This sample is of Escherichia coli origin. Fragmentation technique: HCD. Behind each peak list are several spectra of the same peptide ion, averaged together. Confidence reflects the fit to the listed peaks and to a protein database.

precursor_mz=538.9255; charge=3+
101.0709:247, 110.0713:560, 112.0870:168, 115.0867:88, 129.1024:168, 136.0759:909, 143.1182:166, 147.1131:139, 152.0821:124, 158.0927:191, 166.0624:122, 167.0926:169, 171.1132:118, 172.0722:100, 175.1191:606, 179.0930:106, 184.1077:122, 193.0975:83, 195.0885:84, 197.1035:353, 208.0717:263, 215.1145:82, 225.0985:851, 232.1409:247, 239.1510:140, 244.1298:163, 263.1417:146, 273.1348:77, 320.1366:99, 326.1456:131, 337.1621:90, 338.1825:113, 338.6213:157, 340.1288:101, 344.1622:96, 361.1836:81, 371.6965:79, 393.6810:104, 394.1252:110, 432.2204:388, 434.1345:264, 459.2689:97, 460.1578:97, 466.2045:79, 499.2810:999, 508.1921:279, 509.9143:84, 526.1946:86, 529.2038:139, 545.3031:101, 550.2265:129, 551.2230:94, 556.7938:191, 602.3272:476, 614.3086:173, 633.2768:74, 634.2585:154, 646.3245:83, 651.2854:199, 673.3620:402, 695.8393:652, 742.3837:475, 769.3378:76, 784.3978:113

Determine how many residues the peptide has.
15 residues long.

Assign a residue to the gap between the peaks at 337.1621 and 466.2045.
The step is 129.0424; glutamate (E) has residue mass 129.0426 and matches it.

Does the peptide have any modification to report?
None.

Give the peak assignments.
  101.0709 a1
  110.0713 H immonium
  112.0870 R-NH3 immonium
  136.0759 Y immonium
  143.1182 int(GI-CO)
  158.0927 y1-NH3
  171.1132 int(GI)
  175.1191 y1
  215.1145 y2-NH3
  232.1409 y2
  320.1366 b3-NH3
  326.1456 b6 2+
  337.1621 b3
  361.1836 y3
  432.2204 y4
  466.2045 b4
  545.3031 y5
  602.3272 y6
  633.2768 b6-H2O
  634.2585 b6-NH3
  651.2854 b6
  673.3620 y7
  784.3978 y8-NH3

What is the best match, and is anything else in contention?
#1 QAHEQGYQAGIAEGR [almost certain, 99%]

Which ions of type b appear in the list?
b3, b4 and b6.

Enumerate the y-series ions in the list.
y1, y2, y3, y4, y5, y6 and y7.

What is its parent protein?
Flagellar assembly protein FliH (fliH, P31068), residues 50 to 64.

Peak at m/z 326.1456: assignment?
Identity of m/z 326.1456: b6 2+ - the first 6 residues (QAHEQG), charge 2+.